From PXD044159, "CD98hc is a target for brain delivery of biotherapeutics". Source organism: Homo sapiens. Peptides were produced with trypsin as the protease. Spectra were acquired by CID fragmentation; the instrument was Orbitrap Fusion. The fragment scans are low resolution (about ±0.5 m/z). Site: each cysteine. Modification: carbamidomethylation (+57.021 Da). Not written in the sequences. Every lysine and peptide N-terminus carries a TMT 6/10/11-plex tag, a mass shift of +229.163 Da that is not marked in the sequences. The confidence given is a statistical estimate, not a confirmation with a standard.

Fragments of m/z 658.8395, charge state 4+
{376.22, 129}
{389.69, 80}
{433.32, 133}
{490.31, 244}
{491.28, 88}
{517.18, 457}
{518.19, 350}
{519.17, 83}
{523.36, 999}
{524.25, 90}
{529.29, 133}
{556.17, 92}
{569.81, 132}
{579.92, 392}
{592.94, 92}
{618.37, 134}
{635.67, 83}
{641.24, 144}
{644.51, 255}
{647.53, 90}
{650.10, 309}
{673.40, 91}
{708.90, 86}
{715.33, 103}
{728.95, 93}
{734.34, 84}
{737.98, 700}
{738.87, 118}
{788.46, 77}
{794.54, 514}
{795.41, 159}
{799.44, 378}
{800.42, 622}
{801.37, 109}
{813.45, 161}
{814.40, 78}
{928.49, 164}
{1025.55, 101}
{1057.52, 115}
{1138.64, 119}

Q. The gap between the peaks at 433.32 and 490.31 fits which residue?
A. Subtraction gives 56.99, which matches the residue mass of glycine (G) (57.02).

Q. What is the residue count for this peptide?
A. It has 19 residues.

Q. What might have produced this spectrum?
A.
1. ILEDIDECQELPGLCQGGK | 0.99

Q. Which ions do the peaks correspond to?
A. 376.22 [y1]; 389.69 [y5++]; 433.32 [y2]; 490.31 [y3]; 491.28 [y3 M+1]; 523.36 [y8++]; 529.29 [b7++]; 579.92 [y9++]; 618.37 [y4]; 644.51 [y10++]; 673.40 [b9++]; 728.95 [b10-H2O++]; 737.98 [b10++]; 788.46 [y12++]; 794.54 [b11++]; 813.45 [b5]; 814.40 [b5 M+1]; 928.49 [b6]; 1057.52 [b7]

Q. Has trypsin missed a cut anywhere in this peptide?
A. No.

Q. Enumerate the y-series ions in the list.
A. y1, y2, y3, y4, y5, y8, y9, y10 and y12.